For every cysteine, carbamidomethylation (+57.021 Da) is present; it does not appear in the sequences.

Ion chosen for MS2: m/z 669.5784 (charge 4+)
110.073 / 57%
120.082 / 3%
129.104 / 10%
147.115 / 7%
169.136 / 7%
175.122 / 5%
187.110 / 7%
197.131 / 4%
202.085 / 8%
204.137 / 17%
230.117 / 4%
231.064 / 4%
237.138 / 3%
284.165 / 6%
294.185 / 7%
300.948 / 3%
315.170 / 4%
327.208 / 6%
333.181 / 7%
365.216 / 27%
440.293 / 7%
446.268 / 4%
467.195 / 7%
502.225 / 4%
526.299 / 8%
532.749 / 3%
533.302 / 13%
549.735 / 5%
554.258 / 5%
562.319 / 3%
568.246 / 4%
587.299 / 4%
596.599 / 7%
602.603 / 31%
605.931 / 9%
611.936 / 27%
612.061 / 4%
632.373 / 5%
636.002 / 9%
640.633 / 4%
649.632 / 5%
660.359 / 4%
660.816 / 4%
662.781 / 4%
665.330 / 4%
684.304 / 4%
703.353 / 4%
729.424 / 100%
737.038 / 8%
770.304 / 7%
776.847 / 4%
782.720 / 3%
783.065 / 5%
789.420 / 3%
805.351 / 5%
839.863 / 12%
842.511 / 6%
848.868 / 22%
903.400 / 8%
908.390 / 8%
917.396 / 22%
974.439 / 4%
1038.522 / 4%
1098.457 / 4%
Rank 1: DDVHTSDGRDPELN[Deamidated]GSHIPVSIEGK
ID confidence: 0.95
Modifications: deamidation on N14; Molecular formula: C111H175N33O44; Mass error: +14.0 ppm; Share of listed intensity explained: 76%; Bond coverage: 18 of 24; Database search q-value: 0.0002; From protein: Bifunctional protein PyrR (pyrR, A0A4R9CFH5)
What each peak is:
110.073 / 57% imm H
120.082 / 3% ?
129.104 / 10% y1-18
147.115 / 7% y1
169.136 / 7% internal PV-28
175.122 / 5% ?
187.110 / 7% y2-17
197.131 / 4% internal PV
202.085 / 8% ?
204.137 / 17% y2
230.117 / 4% ?
231.064 / 4% b2
237.138 / 3% internal VH
284.165 / 6% internal PVS
294.185 / 7% ?
300.948 / 3% ?
315.170 / 4% y3-18
327.208 / 6% ?
333.181 / 7% y3
365.216 / 27% y7^2+
440.293 / 7% ?
446.268 / 4% y4
467.195 / 7% b4
502.225 / 4% ?
526.299 / 8% ?
532.749 / 3% ?
533.302 / 13% y5
549.735 / 5% b10^2+
554.258 / 5% ?
562.319 / 3% y11^2+
568.246 / 4% b5
587.299 / 4% y22^4+
596.599 / 7% ?
602.603 / 31% ?
605.931 / 9% ?
611.936 / 27% b17^3+
612.061 / 4% y23^4+
632.373 / 5% y6
636.002 / 9% y18^3+
640.633 / 4% ?
649.632 / 5% b18^3+
660.359 / 4% ?
660.816 / 4% ?
662.781 / 4% b12^2+
665.330 / 4% precursor-17^4+
684.304 / 4% ?
703.353 / 4% y20^3+
729.424 / 100% y7
737.038 / 8% y21^3+
770.304 / 7% b7
776.847 / 4% b14^2+
782.720 / 3% y22^3+
783.065 / 5% ?
789.420 / 3% y15^2+
805.351 / 5% b15^2+
839.863 / 12% b16-18^2+
842.511 / 6% y8
848.868 / 22% b16^2+
903.400 / 8% ?
908.390 / 8% b17-18^2+
917.396 / 22% b17^2+
974.439 / 4% ?
1038.522 / 4% ?
1098.457 / 4% b10

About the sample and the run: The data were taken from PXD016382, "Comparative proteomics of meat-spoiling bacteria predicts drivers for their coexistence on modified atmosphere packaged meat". Recorded for this sample: material: bacterial cells; medium: meat simulation medium; time: exponential growth phase. Proteins were cut into peptides with trypsin. MS instrument: Q Exactive HF-X | fragmentation: HCD.